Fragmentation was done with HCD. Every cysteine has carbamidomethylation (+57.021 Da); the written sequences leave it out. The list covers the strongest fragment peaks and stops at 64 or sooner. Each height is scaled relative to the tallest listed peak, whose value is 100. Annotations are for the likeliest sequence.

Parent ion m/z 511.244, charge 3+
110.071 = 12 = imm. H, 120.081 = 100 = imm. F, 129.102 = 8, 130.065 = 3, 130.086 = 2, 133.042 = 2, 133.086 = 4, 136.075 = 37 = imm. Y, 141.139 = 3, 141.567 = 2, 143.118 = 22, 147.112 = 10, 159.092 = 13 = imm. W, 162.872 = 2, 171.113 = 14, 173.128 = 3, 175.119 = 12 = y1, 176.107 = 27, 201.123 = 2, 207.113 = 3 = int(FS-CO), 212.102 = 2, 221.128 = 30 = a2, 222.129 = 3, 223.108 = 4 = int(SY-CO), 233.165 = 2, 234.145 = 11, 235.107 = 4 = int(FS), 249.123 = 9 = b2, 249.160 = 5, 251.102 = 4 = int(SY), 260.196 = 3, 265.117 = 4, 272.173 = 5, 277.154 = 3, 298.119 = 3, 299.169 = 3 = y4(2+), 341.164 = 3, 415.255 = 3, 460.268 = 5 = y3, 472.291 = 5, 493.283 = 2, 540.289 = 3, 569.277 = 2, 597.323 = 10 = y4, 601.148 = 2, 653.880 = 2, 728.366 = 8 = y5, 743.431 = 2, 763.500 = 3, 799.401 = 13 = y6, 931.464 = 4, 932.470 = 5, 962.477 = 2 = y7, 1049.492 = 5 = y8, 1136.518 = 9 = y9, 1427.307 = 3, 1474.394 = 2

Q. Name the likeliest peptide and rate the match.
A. FTFSSYAMHWVR
Confidence: 99%

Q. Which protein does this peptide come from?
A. Immunoglobulin heavy variable 3-64D (IGHV3-64D, A0A0J9YX35), residues 46 to 57 (shared; other genes: 2).

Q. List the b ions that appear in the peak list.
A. b2.

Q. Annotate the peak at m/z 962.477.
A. The ion at m/z 962.477 is y7, corresponding to the last 7 residues (YAMHWVR), charge 1+.